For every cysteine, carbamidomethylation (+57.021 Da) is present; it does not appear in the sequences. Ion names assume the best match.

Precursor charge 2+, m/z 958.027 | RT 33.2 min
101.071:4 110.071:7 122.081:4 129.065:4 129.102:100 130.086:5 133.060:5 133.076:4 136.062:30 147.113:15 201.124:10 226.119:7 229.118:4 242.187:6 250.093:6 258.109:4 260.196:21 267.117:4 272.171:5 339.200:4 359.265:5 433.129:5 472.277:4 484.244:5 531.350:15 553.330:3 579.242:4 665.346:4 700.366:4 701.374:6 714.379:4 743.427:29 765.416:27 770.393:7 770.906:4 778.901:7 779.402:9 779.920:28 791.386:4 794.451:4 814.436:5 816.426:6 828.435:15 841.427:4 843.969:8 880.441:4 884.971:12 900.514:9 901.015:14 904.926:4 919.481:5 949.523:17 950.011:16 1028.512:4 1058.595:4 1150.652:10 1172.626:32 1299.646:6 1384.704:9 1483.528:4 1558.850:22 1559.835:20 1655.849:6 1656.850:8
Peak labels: 147.113 [y1] | 260.196 [y2] | 359.265 [y3] | 531.350 [y5] | 743.427 [y7] | 880.441 [y8] | 1558.850 [y14] | 779.920 [y14++] | 843.969 [y15++] | 900.514 [y16++] | 229.118 [b2] | 1172.626 [b10] | 1384.704 [b12] | 778.901 [b14++] | 1655.849 [b15] | 828.435 [b15++] | 884.971 [b16++] | 129.102 [y1-H2O] | 130.086 [y1-NH3] | 242.187 [y2-H2O] | 339.200 [b3-H2O] | 770.393 [b14-NH3++] | 201.124 [a2] | 949.523 [prec-NH3++] | 226.119 [internal PQ] | 101.071 [immonium Q] | 779.402 [b14++ 13C] | 901.015 [y16++ 13C] | 1656.850 [b15 13C]
Matches:
#1 DIKPQNLLLDPDTAVLK with a sodium ion in place of a proton (+21.982 Da); the site is not settled (highly likely)
Protein match: Glycogen synthase kinase-3 beta (GSK3B, P49841)
Taxon: Homo sapiens
Measured neutral mass: 1914.039 Da

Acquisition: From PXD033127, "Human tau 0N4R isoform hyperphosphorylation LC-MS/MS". The specimen is from Homo sapiens. Recorded for this sample: material: recombinant tau 0N4R protein; genotype: wild type tau; treatment: PKA then GSK-3beta phosphorylation. The proteins had been digested by trypsin. The instrument was Q Exactive.